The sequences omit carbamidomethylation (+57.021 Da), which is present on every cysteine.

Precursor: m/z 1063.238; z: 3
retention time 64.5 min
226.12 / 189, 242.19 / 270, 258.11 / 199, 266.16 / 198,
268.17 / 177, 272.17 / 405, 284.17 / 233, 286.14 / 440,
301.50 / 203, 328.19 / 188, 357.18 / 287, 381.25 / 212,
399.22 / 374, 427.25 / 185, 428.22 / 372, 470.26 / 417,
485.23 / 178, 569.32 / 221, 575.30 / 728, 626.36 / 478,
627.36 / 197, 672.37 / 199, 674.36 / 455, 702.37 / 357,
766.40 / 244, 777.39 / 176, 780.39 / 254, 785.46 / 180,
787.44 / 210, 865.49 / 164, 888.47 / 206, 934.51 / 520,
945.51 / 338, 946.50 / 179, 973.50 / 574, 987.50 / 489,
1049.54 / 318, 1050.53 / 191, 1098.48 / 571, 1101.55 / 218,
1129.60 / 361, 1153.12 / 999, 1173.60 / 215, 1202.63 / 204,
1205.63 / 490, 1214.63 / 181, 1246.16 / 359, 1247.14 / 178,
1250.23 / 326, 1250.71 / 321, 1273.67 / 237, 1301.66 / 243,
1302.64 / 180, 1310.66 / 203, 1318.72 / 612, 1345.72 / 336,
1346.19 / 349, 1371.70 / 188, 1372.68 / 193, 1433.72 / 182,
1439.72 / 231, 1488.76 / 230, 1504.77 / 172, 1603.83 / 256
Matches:
- VLVDAAQSVPHRPVDVADLGVDFLVFSGHK (0.99)
Modified residues: none
Intensity explained: 50%
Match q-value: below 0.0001
Observed mass: 3186.692 Da
What each peak is: 1153.12 y21++, 575.30 y5, 1318.72 y12, 934.51 y8, 1205.63 y11, 674.36 y6, 286.14 int VDA, 399.22 int LVDA, 428.22 y4, 1246.16 y23++, 702.37 int PHRPVD, 1345.72 y25++, 1049.54 y9, 357.18 int VDAA, 1603.83 y15, 766.40 b8-H2O, 1301.66 y24-NH3++, 284.17 y2, 569.32 b6, 787.44 y7, 1202.63 y22++, 258.11 int DAA, 266.16 y2-H2O, 328.19 int LVD, 427.25 b4, 1433.72 y13, 1504.77 y14, 865.49 b9-H2O

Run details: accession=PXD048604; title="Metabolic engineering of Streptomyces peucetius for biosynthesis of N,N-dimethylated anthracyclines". The sample comes from Streptomyces peucetius subsp. caesius. Peptides were generated by digestion with trypsin. The instrument was Q Exactive HF, and the fragmentation method was HCD.